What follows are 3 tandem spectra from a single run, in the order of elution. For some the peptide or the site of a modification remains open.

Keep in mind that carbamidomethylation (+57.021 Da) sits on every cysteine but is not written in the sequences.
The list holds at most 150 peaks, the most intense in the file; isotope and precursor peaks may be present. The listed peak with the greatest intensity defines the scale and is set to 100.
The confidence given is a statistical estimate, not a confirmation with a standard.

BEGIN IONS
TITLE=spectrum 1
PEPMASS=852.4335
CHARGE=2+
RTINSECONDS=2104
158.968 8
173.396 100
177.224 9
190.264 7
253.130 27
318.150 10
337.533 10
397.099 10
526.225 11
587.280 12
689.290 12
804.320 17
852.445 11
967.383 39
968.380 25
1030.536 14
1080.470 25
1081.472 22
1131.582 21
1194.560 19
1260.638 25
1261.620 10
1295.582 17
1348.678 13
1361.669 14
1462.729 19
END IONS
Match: AAVTTETAQDLLWER
ID confidence: 90%
Other contenders: -
Calculated monoisotopic mass: 1702.8526 Da
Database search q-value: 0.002
Protein's organism: Ferrimicrobium acidiphilum
Observed mass: 1702.852 Da
Cleavage: one end was not made by the enzyme
Order not fixed by the main ion series: A1-V3, A8-R15
Assignments: 1030.536 (y8) | 1131.582 (y9) | 1260.638 (y10) | 1361.669 (y11) | 1462.729 (y12)

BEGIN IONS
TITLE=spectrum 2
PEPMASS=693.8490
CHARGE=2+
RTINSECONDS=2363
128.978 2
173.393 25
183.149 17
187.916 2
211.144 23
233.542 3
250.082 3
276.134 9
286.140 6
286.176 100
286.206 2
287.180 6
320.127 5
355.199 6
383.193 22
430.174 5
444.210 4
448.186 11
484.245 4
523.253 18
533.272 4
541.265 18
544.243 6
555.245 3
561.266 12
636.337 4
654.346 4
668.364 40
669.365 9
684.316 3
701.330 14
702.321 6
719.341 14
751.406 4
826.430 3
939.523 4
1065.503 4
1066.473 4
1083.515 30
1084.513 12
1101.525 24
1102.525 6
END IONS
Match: GDFQIGTPEGVPLG
ID confidence: 90%
Other contenders: -
Calculated monoisotopic mass: 1385.6827 Da
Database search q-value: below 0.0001
Protein's organism: Ferrimicrobium acidiphilum
Observed mass: 1385.683 Da
Cleavage: one end was not made by the enzyme
Order not fixed by the main ion series: G1-F3, G6-T7, P8-V11, P12-G14
Assignments: 286.176 (y3) | 668.364 (y7) | 826.430 (y9) | 939.523 (y10) | 320.127 (b3) | 448.186 (b4) | 561.266 (b5) | 719.341 (b7) | 1101.525 (b11) | 751.406 (y8-H2O) | 430.174 (b4-H2O) | 544.243 (b5-NH3) | 701.330 (b7-H2O) | 702.321 (b7-NH3) | 1083.515 (b11-H2O) | 533.272 (a5) | 183.149 (int(PL-CO)) | 211.144 (int(PL)) | 276.134 (int(FQ)) | 286.140 (int(EGV)) | 383.193 (int(PEGV)) | 287.180 (y3 iso1) | 669.365 (y7 iso1) | 1084.513 (b11-H2O iso1) | 1102.525 (b11 iso1)

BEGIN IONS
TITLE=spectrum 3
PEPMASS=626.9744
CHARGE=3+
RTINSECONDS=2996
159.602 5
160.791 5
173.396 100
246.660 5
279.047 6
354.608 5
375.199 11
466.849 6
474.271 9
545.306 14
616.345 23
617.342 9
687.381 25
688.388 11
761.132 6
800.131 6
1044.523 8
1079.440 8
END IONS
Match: SADFVN[+0.9840]TVN[+0.9840]EIAAAVAER
ID confidence: 80%
Other contenders: something unlisted (prob. 20%)
Observed mass: 1877.901 Da
Assignments: 375.199 (y3) | 474.271 (y4) | 545.306 (y5) | 616.345 (y6) | 687.381 (y7) | 1044.523 (y10) | 1079.440 (b10) | 617.342 (y6 iso1) | 688.388 (y7 iso1)

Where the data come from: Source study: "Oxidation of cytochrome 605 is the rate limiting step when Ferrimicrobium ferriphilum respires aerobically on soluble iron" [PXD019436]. The material is from Ferrimicrobium acidiphilum DSM 19497. Sample conditions: run type: fraction series; strain: DSM 19497; material: cells; fraction: basic reverse phase fraction 08. enzyme=trypsin. Mass spectrometer: Orbitrap Fusion. Fragmentation method: HCD.